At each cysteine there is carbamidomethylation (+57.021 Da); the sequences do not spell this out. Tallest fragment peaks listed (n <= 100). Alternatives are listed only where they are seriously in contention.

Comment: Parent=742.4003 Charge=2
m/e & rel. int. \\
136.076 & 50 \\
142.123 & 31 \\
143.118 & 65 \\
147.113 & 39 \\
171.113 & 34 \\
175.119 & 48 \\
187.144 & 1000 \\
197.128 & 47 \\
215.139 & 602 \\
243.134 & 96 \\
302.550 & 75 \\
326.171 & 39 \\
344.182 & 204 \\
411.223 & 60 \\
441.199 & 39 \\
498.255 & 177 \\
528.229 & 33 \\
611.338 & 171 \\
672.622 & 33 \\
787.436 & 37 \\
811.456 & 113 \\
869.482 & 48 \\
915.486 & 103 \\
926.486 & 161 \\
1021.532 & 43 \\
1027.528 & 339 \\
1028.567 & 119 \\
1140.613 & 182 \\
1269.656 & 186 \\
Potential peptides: {"TLEITDSILSTYK": "99%"}
Error: +2.9 ppm; Explained intensity: 83%; Cleavages seen: 9 of 12; Taxon: Cajanus cajan
Ions assigned:
136.08  imm. Y
147.11  y1
187.14  a2
197.13  b2-H2O
215.14  b2
243.13  int LE
326.17  b3-H2O
344.18  b3
411.22  y3
498.26  y4
611.34  y5
811.46  y7
926.49  y8
1027.53  y9
1140.61  y10
1269.66  y11

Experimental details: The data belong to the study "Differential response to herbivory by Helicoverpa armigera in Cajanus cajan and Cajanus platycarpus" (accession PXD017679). Species: Cajanus cajan. Leaf proteomes of pod borer susceptible Cajanus cajan and resistant wild relative Cajanus platycarpus are compared after Helicoverpa armigera herbivory. The design likely includes control and herbivore-fed leaves at time points such as 96 h. The sample: material: leaf. Cleavage enzyme: trypsin. Run on Q Exactive HF.